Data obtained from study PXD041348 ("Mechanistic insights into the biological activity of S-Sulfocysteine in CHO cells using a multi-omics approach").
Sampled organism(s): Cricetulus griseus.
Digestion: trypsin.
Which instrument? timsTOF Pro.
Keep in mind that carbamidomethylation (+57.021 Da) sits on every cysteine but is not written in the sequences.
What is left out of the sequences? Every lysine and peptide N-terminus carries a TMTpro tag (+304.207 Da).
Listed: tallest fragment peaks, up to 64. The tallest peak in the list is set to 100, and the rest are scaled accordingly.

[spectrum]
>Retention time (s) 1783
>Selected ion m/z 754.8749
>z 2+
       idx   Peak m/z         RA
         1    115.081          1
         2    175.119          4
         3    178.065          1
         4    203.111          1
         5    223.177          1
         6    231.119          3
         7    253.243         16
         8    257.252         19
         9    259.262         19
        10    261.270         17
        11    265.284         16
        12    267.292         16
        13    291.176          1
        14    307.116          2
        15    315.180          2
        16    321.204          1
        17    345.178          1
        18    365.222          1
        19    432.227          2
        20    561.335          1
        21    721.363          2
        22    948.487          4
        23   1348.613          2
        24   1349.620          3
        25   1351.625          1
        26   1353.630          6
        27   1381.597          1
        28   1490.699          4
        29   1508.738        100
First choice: QQCQVEEQR (strong)
Formula: C54[13C]7H102N18[15N]2O22S
Calculated monoisotopic mass: 1507.7374 Da
Explained intensity: 46%
Bonds covered: 5 of 8
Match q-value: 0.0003
Protein match: GRIP and coiled-coil domain-containing protein 1 (Gcc1, G3GZ80)
Residues: 354-362
Species: Cricetulus griseus
Neutral mass: 1507.735 Da
Assigned peaks:
y1	175.119
y3	432.227
b2	561.335
b3	721.363
b5	948.487
precursor	1508.738